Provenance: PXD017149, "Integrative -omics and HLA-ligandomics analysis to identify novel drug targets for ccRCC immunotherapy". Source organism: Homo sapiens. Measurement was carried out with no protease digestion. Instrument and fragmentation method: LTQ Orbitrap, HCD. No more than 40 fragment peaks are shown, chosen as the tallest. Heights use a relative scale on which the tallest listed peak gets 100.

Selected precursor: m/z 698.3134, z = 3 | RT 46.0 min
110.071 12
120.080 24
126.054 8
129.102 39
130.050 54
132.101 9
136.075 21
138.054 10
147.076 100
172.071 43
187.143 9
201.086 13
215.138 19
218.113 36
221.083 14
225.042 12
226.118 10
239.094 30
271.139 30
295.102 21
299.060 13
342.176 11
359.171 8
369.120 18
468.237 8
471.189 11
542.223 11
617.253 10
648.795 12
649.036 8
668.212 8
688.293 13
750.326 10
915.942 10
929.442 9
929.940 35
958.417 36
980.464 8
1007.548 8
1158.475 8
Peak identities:
120.080,imm(F)
130.050,y1-NH3+
147.076,y1+
172.071,b2+
201.086,y2-NH3+
218.113,y2+
271.139,b3+
342.176,b4+
471.189,PPM(+15.99)E internal
542.223,PPM(+15.99)EA internal
750.326,b15++
958.417,b10+
Assignment: GNVAGDSKNDPPM(+15.99)EAAGFTAQ (strong)
Monoisotopic mass: 2091.9167 Da; Mass error: +0.8 ppm; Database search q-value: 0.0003; Order not shown by the fragments: G1-N2, G5-D10, P11-A15, A16-T19